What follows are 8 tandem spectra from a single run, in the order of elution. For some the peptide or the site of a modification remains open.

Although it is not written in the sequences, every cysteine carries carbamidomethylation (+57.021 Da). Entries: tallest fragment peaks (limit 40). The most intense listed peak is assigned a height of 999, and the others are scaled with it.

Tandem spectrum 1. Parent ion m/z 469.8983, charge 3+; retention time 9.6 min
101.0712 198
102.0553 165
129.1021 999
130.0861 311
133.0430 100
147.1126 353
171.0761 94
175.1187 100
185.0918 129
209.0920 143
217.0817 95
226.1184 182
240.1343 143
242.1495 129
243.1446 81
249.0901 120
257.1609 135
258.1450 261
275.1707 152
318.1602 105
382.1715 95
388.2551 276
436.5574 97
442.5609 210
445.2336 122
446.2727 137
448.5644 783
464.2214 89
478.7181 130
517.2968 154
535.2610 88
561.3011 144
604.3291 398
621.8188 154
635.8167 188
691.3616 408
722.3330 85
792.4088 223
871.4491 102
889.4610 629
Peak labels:
- 147.1126: y1 +K
- 275.1707: y2 +Q
- 388.2551: y3 +L
- 517.2968: y4 +E
- 604.3291: y5 +S
- 691.3616: y6 +S
- 792.4088: y7 +T
- 889.4610: y8 +P
- 445.2336: y8^2
- 129.1021: y1-H2O
- 130.0861: y1-NH3
- 257.1609: y2-H2O
- 258.1450: y2-NH3
- 871.4491: y8-H2O
- 621.8188: y11-H2O^2
- 249.0901: a2
- 448.5644: precursor-CH4SO^3
- 464.2214: precursor-NH3^3
- 217.0817: int(SE)
- 242.1495: int(LQ)
- 243.1446: int(NK)
- 101.0712: imm Q
- 102.0553: imm E
What it could be: {"M(ox)ENKPTSSELQK": "99%"}
Modifications: oxidation on M1
Precursor mass error: +1.4 ppm
Bonds covered: 8 of 11
Order taken from the database: M1-K4

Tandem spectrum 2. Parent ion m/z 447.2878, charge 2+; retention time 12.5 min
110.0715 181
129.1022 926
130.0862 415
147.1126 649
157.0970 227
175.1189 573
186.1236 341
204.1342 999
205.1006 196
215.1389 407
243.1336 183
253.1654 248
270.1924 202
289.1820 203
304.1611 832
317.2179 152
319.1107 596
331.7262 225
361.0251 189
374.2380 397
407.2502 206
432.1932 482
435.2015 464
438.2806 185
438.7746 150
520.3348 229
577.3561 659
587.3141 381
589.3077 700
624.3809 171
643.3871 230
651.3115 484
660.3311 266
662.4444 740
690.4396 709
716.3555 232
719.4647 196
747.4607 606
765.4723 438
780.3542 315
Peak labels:
- 147.1126: y1 +K
- 204.1342: y2 +G
- 317.2179: y3 +L
- 374.2380: y4 +G
- 624.3809: y6 +HL
- 270.1924: b2 +LR
- 407.2502: b3 +H
- 520.3348: b4 +L
- 577.3561: b5 +G
- 289.1820: b5^2
- 690.4396: b6 +L
- 747.4607: b7 +G
- 129.1022: y1-H2O
- 130.0862: y1-NH3
- 186.1236: y2-H2O
- 253.1654: b2-NH3
- 662.4444: a6
- 719.4647: a7
- 438.2806: precursor-H2O^2
- 438.7746: precursor-NH3^2
- 110.0715: imm H
What it could be: {"LRHLGLGK": "99%"}
Modifications: none
Precursor mass error: +0.4 ppm
Bonds covered: 6 of 7
Order taken from the database: L1-R2

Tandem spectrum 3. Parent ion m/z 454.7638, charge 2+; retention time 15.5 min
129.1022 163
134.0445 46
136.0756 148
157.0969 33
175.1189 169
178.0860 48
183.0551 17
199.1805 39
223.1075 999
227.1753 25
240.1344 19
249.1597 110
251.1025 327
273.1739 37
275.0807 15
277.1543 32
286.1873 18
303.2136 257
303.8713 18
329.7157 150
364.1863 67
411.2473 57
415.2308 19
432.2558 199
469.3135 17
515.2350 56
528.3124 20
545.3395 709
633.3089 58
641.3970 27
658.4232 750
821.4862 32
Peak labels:
- 175.1189: y1 +R
- 303.2136: y2 +K
- 432.2558: y3 +E
- 545.3395: y4 +L
- 273.1739: y4^2
- 658.4232: y5 +I
- 329.7157: y5^2
- 821.4862: y6 +Y
- 411.2473: y6^2
- 251.1025: b2 +SY
- 364.1863: b3 +I
- 286.1873: y2-NH3
- 415.2308: y3-NH3
- 528.3124: y4-NH3
- 641.3970: y5-NH3
- 223.1075: a2
- 199.1805: int(IL-CO)
- 227.1753: int(IL)
- 249.1597: int(YI-CO)
- 277.1543: int(YI)
- 136.0756: imm Y
What it could be: {"SYILEKR": "99%"}
Modifications: none
Precursor mass error: +0.4 ppm
Bonds covered: 6 of 6
Order taken from the database: none

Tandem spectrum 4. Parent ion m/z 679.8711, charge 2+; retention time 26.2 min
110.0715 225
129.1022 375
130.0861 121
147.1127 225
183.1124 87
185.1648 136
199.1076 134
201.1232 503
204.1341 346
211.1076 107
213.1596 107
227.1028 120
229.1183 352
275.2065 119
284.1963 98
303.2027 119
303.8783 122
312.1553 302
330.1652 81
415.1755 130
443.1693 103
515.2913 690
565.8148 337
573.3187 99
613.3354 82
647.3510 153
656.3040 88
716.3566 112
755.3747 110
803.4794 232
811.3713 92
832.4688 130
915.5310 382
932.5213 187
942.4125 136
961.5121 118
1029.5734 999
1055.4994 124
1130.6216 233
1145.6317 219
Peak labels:
- 147.1127: y1 +K
- 275.2065: y2 +K
- 803.4794: y7
- 932.5213: y8 +E
- 1029.5734: y9 +P
- 515.2913: y9^2
- 1130.6216: y10 +T
- 565.8148: y10^2
- 229.1183: b2 +EV
- 330.1652: b3 +T
- 129.1022: y1-H2O
- 130.0861: y1-NH3
- 211.1076: b2-H2O
- 312.1553: b3-H2O
- 201.1232: a2
- 199.1076: int(TP)
- 227.1028: int(PE)
- 656.3040: int(PEGLQM)
What it could be: {"EVTPEGLQMVKK": "99%"}
Modifications: none
Precursor mass error: +0.1 ppm
Bonds covered: 6 of 11
Order taken from the database: E1-V2, G6-V10

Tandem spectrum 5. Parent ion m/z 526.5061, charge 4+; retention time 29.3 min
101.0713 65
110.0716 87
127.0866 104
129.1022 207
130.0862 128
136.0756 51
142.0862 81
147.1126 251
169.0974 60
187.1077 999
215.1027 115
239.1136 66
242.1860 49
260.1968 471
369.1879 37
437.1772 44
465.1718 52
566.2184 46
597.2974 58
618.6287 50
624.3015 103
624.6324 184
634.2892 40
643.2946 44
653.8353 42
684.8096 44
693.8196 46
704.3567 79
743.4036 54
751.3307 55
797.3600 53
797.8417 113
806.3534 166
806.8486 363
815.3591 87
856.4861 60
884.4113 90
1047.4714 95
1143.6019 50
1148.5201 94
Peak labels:
- 147.1126: y1 +K
- 260.1968: y2 +I
- 743.4036: y6
- 856.4861: y7 +L
- 1143.6019: y10 +SAE
- 653.8353: y11^2 +Y
- 704.3567: y12^2 +T
- 215.1027: b2 +DV
- 129.1022: y1-H2O
- 130.0862: y1-NH3
- 242.1860: y2-H2O
- 187.1077: a2
- 239.1136: int(TH)
- 369.1879: int(DRP)
- 101.0713: imm Q
- 110.0716: imm H
- 136.0756: imm Y
What it could be: {"DVQDTHTYSAELDRPDIK": "90%"}
Modifications: none
Precursor mass error: +1.7 ppm
Bonds covered: 8 of 17
Order taken from the database: D1-V2, Q3-H6, S9-E11, D13-D16

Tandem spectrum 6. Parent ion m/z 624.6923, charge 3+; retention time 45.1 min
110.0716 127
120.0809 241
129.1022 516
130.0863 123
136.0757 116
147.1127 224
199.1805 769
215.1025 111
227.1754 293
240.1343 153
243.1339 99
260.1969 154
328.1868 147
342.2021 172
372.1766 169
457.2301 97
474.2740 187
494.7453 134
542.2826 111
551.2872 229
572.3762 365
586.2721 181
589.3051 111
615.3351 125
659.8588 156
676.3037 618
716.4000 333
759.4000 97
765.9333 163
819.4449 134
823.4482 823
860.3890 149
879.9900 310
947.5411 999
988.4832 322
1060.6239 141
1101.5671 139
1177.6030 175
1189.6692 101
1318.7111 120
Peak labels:
- 147.1127: y1 +K
- 947.5411: y8
- 474.2740: y8^2
- 1060.6239: y9 +I
- 1189.6692: y10 +E
- 1318.7111: y11 +E
- 659.8588: y11^2
- 716.4000: y12^2 +L
- 765.9333: y13^2 +V
- 823.4482: y14^2 +D
- 879.9900: y15^2 +L
- 227.1754: b2 +IL
- 342.2021: b3 +D
- 129.1022: y1-H2O
- 130.0863: y1-NH3
- 199.1805: a2
- 215.1025: int(DV)
- 243.1339: int(LE)
- 328.1868: int(LDV)
- 372.1766: int(LEE)
- 457.2301: int(DVLE)
- 136.0757: imm Y
What it could be: {"ILDVLEEIPKNAAYRK": "99%"}
Modifications: none
Precursor mass error: +1.8 ppm
Bonds covered: 9 of 15
Order taken from the database: P9-R15

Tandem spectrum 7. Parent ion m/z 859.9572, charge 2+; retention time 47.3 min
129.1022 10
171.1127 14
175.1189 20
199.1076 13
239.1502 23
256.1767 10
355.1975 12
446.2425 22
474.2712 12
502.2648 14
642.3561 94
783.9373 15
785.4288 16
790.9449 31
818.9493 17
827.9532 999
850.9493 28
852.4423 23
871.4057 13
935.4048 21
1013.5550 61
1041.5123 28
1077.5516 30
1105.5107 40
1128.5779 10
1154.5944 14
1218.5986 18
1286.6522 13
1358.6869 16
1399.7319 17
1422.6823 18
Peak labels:
- 175.1189: y1 +R
- 1077.5516: y10
- 256.1767: b2 +VR
- 642.3561: b6
- 1013.5550: y10-CH4SO
- 1128.5779: y11-CH4SO
- 1286.6522: y13-CH4SO
- 239.1502: b2-NH3
- 1399.7319: b13-NH3
- 827.9532: precursor-CH4SO^2
- 850.9493: precursor-H2O^2
What it could be: {"VRISADAMM(ox)QALLGAR": "35%", "VRISADAM(ox)MQALLGAR": "25%"}
The doubt is over which residue is modified.
Probable second peptide in the scan: TPVGFIGLGNM(ox)GNPMAK, 2+, precursor 860.43. Ions: b2 199.1076, b4 355.1975, y4 446.2425, b5 502.2648, y9 935.4048, y11 1105.5107, y12 1218.5986, y14 1422.6823

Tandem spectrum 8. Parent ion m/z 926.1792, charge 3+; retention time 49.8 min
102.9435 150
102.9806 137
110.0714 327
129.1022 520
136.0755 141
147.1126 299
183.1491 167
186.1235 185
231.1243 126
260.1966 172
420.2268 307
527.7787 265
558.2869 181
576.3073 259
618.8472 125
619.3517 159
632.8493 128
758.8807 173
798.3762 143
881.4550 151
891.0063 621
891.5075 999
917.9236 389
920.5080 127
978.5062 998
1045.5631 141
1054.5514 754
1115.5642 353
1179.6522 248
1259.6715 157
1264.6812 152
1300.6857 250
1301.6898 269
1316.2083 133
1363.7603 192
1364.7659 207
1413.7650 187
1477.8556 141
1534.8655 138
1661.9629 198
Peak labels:
- 147.1126: y1 +K
- 260.1966: y2 +L
- 420.2268: y3 +C
- 881.4550: y7
- 978.5062: y8 +P
- 1115.5642: y9 +H
- 558.2869: y9^2
- 1300.6857: y11 +GK
- 1413.7650: y12 +L
- 1054.5514: b9
- 527.7787: b9^2
- 576.3073: b10^2 +P
- 1264.6812: b11 +I
- 632.8493: b11^2
- 1363.7603: b12 +V
- 1661.9629: b15 +LGK
- 129.1022: y1-H2O
- 891.0063: b16-H2O^2
- 920.5080: precursor-NH3^3
- 186.1235: int(GK)
- 110.0714: imm H
- 891.5075: b16-H2O^2 M+1
- 1301.6898: y11 M+1
- 1364.7659: b12 M+1
What it could be: {"IEEIRLEGNPIVLGKHPNSFICLK": "90%"}
Modifications: only the fixed ones
Precursor mass error: +1.9 ppm
Bonds covered: 11 of 23
Order taken from the database: I1-N9, G14-K15, N18-I21

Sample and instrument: Organism of origin: Homo sapiens. Deep label-free proteomics of cardiac biopsies taken during mitral valve surgery from patients with mitral valve regurgitation and dilated left atrium but no atrial fibrillation, comparing right atrium, left atrium and left ventricle. These runs cover only right atrial biopsies from three individuals, each pre-fractionated into 12 high-pH fractions. Sample details: material: right atrium biopsy; clinical group: mitral valve regurgitation; fraction: 5. Proteolysis was carried out with trypsin. These are HCD spectra acquired on Q Exactive.